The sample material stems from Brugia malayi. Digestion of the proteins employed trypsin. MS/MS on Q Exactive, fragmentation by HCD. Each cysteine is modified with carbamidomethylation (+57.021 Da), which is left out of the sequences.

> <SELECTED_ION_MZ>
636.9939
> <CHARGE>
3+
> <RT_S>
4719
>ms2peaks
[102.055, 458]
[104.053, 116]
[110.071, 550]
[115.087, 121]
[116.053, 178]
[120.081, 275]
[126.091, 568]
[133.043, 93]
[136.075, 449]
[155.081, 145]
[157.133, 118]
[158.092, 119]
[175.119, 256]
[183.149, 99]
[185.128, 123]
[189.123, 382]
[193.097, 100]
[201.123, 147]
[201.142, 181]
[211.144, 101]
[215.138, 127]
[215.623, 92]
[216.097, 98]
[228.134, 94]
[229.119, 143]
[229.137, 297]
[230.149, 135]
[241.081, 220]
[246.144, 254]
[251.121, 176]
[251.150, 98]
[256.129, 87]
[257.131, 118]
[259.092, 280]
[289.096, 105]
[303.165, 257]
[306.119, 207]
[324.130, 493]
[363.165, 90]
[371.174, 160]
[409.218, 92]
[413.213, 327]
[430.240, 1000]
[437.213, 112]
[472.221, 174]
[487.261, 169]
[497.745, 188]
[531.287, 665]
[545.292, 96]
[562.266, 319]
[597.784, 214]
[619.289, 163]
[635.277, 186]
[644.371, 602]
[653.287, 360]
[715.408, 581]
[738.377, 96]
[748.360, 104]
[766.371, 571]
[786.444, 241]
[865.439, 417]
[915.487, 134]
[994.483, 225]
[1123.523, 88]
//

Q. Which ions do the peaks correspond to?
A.
  175.119 y1
  430.240 y4
  215.623 y4(2+)
  531.287 y5
  644.371 y6
  715.408 y7
  786.444 y8
  915.487 y9
  324.130 b3
  437.213 b4
  653.287 b6
  766.371 b7
  865.439 b8
  994.483 b9
  497.745 b9(2+)
  1123.523 b10
  562.266 b10(2+)
  597.784 b11(2+)
  158.092 y1-NH3
  413.213 y4-NH3
  306.119 b3-H2O
  635.277 b6-H2O
  748.360 b7-H2O
  102.055 a1
  409.218 a4
  738.377 a7
  155.081 int PG
  157.133 int AL-CO
  185.128 int AL
  201.123 int DI-CO
  215.138 int IT
  229.119 int DI
  241.081 int EE-H2O
  251.150 int HI
  256.129 int TPG
  259.092 int EE
  110.071 immonium H

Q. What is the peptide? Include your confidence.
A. EGHITDIVEEAALTPGTR
How sure: very high
Other contenders: none in contention

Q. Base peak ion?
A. The peak at m/z 430.240 belongs to y4, i.e. the last 4 residues (PGTR), charge 1+.

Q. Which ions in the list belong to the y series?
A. y1, y4, y5, y6, y7, y8 and y9.

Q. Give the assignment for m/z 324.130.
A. The identity of the m/z 324.130 peak is b3: the first 3 residues (EGH), charge 1+.

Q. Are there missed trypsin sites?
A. Missed cleavages: none.